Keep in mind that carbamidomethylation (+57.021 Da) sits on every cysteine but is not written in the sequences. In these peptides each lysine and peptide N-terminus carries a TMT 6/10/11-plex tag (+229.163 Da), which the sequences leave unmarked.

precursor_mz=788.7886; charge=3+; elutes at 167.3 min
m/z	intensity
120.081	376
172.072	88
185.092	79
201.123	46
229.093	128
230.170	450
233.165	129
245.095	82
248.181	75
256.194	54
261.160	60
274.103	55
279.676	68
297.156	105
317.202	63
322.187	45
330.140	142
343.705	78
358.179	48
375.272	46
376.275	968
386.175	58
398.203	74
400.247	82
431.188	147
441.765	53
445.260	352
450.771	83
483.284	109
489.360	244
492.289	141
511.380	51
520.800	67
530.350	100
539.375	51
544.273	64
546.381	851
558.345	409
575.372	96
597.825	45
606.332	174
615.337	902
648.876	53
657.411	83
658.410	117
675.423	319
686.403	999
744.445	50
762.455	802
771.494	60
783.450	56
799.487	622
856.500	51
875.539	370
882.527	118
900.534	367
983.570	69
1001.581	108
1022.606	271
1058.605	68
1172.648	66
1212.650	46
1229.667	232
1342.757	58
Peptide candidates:
1) SQLQLTTGNGLFLSEGLK (confidence 0.99)
Chemical formula: C100[13C]8H180N24[15N]2O32; Mass error: -1.1 ppm; Backbone bonds with an ion: 17 of 17; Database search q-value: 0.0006; From protein: Alpha-1-antitrypsin (SERPINA1, P01009); Species: Homo sapiens; Observed mass: 2363.344 Da; Specificity: one end was not made by the enzyme
Identified fragments:
y1+ +K 376.275
y2+ +L 489.360
y3+ +G 546.381
y4+ +E 675.423
y5+ +S 762.455
y6+ +L 875.539
y7+ +F 1022.606
b1+ +S 317.202
b2+ +Q 445.260
b3+ +L 558.345
b4+ +Q 686.403
b5+ +L 799.487
b6+ +T 900.534
b7+ +T 1001.581
b8+ +G 1058.605
b9+ +N 1172.648
b10+ +G 1229.667
b11+ +L 1342.757
y4-H2O+ 657.411
y5-H2O+ 744.445
b6-H2O+ 882.527
b7-H2O+ 983.570
b10-NH3+ 1212.650
a3+ 530.350
a4+ 658.410
a5+ 771.494
int(GN) 172.072
int(LS) 201.123
int(GNG) 229.093
int(LF-CO) 233.165
int(LF) 261.160
int(SEG) 274.103
int(TGNG) 330.140
F immonium 120.081
whole tag 230.170

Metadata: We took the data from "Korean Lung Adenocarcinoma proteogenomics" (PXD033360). Sample source (organism): Homo sapiens. Conditions of this sample: material: lung tissue; clinical group: never-smoker lung adenocarcinoma without EGFR or ALK alteration; extract: tryptic peptides, high-pH reversed-phase fraction, global proteome; fraction: 14. The proteins underwent trypsin digestion. Instrument used: Q Exactive. Fragmentation used: HCD.